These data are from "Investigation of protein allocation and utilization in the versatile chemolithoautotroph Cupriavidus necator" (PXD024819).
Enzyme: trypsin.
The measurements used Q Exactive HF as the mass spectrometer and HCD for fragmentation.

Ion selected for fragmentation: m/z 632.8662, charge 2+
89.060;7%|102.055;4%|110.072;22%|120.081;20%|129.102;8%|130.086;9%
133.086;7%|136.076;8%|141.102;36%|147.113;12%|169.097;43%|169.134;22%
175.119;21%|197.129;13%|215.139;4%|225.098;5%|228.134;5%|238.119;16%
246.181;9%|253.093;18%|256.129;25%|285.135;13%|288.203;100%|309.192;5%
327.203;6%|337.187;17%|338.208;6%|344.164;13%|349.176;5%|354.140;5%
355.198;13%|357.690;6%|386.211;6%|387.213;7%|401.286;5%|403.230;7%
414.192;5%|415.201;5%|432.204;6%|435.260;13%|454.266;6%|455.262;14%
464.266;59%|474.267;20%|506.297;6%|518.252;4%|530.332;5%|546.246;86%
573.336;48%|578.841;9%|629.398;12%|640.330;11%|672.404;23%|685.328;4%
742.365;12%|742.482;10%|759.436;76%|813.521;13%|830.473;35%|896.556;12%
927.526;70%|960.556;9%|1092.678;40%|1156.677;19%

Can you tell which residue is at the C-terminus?
Arginine (R).

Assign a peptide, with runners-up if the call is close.
(-17.03)-QIIPASVVADIR [high, 99%]

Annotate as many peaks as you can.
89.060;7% [none]|102.055;4% [none]|110.072;22% [none]|120.081;20% [none]|129.102;8% [none]|130.086;9% [none]
133.086;7% [none]|136.076;8% [none]|141.102;36% [internal PA-CO]|147.113;12% [none]|169.097;43% [internal PA]|169.134;22% [none]
175.119;21% [y1]|197.129;13% [a2]|215.139;4% [none]|225.098;5% [none]|228.134;5% [none]|238.119;16% [internal PAS-H2O]
246.181;9% [none]|253.093;18% [none]|256.129;25% [internal PAS]|285.135;13% [none]|288.203;100% [y2]|309.192;5% [none]
327.203;6% [none]|337.187;17% [none]|338.208;6% [b3]|344.164;13% [none]|349.176;5% [none]|354.140;5% [none]
355.198;13% [internal PASV]|357.690;6% [none]|386.211;6% [none]|387.213;7% [none]|401.286;5% [none]|403.230;7% [y3]
414.192;5% [none]|415.201;5% [none]|432.204;6% [none]|435.260;13% [b4]|454.266;6% [internal PASVV]|455.262;14% [y9-H2O^2+]
464.266;59% [y9^2+]|474.267;20% [y4]|506.297;6% [b5]|518.252;4% [none]|530.332;5% [none]|546.246;86% [none]
573.336;48% [y5]|578.841;9% [none]|629.398;12% [none]|640.330;11% [none]|672.404;23% [y6]|685.328;4% [none]
742.365;12% [none]|742.482;10% [none]|759.436;76% [y7]|813.521;13% [none]|830.473;35% [y8]|896.556;12% [none]
927.526;70% [y9]|960.556;9% [none]|1092.678;40% [none]|1156.677;19% [none]

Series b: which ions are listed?
b3, b4 and b5.

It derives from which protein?
Beta-lactamase class C (ampC2, Q0K0W3), residues 358 to 369.

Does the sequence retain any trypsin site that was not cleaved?
It has none.